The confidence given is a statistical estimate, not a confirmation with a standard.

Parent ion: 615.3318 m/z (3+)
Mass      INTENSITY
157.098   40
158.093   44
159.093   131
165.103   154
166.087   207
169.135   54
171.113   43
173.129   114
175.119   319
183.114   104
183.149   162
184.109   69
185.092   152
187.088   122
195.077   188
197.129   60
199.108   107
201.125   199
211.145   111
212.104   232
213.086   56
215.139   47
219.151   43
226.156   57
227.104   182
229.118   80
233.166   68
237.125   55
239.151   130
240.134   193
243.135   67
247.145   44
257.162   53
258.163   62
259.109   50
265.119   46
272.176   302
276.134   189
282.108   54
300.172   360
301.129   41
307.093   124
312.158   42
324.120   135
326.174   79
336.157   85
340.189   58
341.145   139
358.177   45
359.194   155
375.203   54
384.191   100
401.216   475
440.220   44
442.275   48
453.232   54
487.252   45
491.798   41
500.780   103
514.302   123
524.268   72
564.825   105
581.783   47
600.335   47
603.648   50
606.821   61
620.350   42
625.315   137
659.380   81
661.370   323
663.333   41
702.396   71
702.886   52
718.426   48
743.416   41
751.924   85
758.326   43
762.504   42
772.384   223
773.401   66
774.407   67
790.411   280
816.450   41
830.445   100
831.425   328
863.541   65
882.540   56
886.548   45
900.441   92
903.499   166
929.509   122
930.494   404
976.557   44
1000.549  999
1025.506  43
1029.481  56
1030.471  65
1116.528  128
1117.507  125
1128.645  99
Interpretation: NPEVFEKPLEFIPER
Conf.: 0.90
Mods: none
Calculated monoisotopic mass: 1842.9516 Da
Mass error: +11.9 ppm
Share of listed intensity explained: 36%
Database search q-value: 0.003
From protein: CYP4L6 (CYP4L6, B1AAB4)
Organism: Bombyx mori
Neutral mass: 1842.974 Da
Marked peaks:
| m/z | ion |
|---|---|
| 175.119 | y1 |
| 401.216 | y3 |
| 514.302 | y4 |
| 661.370 | y5 |
| 790.411 | y6 |
| 903.499 | y7 |
| 1000.549 | y8 |
| 500.780 | y8++ |
| 1128.645 | y9 |
| 564.825 | y9++ |
| 702.886 | y11++ |
| 212.104 | b2 |
| 341.145 | b3 |
| 440.220 | b4 |
| 158.093 | y1-NH3 |
| 384.191 | y3-NH3 |
| 620.350 | y10-H2O++ |
| 743.416 | y12-H2O++ |
| 195.077 | b2-NH3 |
| 324.120 | b3-NH3 |
| 184.109 | a2 |
| 326.174 | int PEV |
| 340.189 | int PLE |

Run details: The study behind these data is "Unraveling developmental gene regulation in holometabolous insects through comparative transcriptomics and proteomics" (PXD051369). The sample under study is from Bombyx mori. Digestion of the proteins employed trypsin. Spectra from Orbitrap Exploris 480, fragmentation method HCD.